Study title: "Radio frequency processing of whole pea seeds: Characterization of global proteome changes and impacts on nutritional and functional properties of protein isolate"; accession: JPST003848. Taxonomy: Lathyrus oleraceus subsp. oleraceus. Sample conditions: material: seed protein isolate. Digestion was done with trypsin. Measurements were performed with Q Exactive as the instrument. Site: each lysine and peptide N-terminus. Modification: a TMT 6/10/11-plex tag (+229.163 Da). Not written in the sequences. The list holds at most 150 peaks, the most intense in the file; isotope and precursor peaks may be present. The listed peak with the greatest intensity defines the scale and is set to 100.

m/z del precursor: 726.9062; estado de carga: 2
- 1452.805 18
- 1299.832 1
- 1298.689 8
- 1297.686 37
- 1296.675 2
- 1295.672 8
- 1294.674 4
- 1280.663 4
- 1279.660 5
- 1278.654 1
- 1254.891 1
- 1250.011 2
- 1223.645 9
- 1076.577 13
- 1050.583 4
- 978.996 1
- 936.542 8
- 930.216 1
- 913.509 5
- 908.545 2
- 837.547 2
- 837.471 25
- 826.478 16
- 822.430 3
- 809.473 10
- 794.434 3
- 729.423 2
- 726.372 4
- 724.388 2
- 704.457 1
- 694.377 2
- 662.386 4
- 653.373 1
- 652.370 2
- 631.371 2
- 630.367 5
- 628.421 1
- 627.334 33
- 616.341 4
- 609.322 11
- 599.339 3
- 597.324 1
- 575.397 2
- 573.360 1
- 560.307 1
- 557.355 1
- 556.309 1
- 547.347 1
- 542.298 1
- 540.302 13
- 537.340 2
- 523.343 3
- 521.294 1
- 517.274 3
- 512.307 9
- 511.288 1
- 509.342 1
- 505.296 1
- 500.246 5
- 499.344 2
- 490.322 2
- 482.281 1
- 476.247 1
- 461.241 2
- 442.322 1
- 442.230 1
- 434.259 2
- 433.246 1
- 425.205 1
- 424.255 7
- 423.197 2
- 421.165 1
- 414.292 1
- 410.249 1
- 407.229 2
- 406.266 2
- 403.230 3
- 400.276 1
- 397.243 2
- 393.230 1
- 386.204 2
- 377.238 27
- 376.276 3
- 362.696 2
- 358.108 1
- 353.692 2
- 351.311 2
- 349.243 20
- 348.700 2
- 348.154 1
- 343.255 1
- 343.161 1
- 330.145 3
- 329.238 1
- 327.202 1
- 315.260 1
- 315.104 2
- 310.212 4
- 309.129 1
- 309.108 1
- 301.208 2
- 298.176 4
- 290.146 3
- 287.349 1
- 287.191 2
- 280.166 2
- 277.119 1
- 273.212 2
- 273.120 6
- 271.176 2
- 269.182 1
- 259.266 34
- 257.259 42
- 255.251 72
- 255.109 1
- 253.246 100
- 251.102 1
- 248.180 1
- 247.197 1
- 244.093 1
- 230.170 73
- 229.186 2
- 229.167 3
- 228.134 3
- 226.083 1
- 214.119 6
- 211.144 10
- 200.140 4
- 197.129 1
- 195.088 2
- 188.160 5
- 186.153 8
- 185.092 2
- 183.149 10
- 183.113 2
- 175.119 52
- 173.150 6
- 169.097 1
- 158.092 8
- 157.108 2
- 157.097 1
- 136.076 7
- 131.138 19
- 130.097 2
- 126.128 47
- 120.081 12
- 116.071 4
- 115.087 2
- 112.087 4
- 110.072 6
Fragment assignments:
175.119 y1 +R
290.146 y2 +D
403.230 y3 +I
517.274 y4 +N
616.341 y5 +V
729.423 y6 +I
826.478 y7 +P
913.509 y8 +S
1076.577 y9 +Y
377.238 b1 +F
540.302 b2 +Y
627.334 b3 +S
724.388 b4 +P
837.471 b5 +I
936.542 b6 +V
1050.583 b7 +N
157.108 y1-H2O
158.092 y1-NH3
273.120 y2-NH3
386.204 y3-NH3
500.246 y4-NH3
609.322 b3-H2O
349.243 a1
512.307 a2
599.339 a3
809.473 a5
908.545 a6
1452.805 precursor
280.166 SPI-H2O internal
298.176 SPI internal
310.212 PIV internal
327.202 IVN internal
330.145 YSP-H2O internal
343.161 NID internal
348.154 YSP internal
397.243 SPIV internal
424.255 PIVN internal
442.230 VNID internal
461.241 YSPI internal
537.340 PIVNI internal
652.370 PIVNID internal
112.087 R-NH3 immonium
120.081 F immonium
136.076 Y immonium
230.170 intact tag
126.128 reporter
131.138 reporter
653.373 PIVNID internal iso1
Top hit: FYSPIVNIDR (secure)
Modified residues: only the fixed ones
Elemental formula: C65[13C]4H106N15[15N]O18
Calculated mass: 1451.7976 Da
Precursor error: +0.2 ppm
Explained intensity: 50%
Bond coverage: 9 of 9
Observed mass: 1451.798 Da
Residues the ladder does not order: none